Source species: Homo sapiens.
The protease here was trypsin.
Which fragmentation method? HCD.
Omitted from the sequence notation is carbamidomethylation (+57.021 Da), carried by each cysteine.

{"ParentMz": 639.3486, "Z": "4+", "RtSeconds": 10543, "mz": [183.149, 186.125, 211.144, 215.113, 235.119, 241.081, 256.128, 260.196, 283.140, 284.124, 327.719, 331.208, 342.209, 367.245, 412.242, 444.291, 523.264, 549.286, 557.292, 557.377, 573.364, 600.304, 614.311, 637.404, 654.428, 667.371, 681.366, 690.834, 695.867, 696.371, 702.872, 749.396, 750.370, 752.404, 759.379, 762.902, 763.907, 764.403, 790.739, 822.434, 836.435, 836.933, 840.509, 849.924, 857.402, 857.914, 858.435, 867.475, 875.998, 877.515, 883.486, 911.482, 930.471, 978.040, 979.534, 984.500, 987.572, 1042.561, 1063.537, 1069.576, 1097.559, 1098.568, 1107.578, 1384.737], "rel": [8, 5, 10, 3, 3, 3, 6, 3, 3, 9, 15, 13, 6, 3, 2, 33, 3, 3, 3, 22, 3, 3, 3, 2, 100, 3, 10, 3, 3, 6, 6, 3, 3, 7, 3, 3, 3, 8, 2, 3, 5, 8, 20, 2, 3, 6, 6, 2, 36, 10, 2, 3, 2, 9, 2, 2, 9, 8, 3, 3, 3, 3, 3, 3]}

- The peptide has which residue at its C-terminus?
  Arginine (R).

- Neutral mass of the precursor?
  2553.365 Da [(m/z − 1.00728) × 4].

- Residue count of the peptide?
  A total of 21 residues.

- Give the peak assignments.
  m/z 331.208: y3+
m/z 444.291: y4+
m/z 557.377: y5+
m/z 654.428: y6+
m/z 327.719: y6++
m/z 840.509: y7+
m/z 987.572: y8+
m/z 1384.737: y11+
m/z 875.998: y14++
m/z 978.040: y16++
m/z 1042.561: y17++
m/z 342.209: b3+
m/z 600.304: b5+
m/z 702.872: b12++
m/z 523.264: b13+++
m/z 215.113: y2-NH3+
m/z 637.404: y6-NH3+
m/z 412.242: y7-NH3++
m/z 867.475: y14-NH3++
m/z 1098.568: y18-NH3++
m/z 186.125: a2+
m/z 183.149: int. PI-CO
m/z 211.144: int. PI
m/z 235.119: int. PH
m/z 367.245: int. PIR

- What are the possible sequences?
  1. (+43.01)-AVKEEGFPIRPHYFWPLLVGR (99%)

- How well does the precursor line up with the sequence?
  Taking 639.3484 as the calculated m/z, the error equals +0.3 ppm.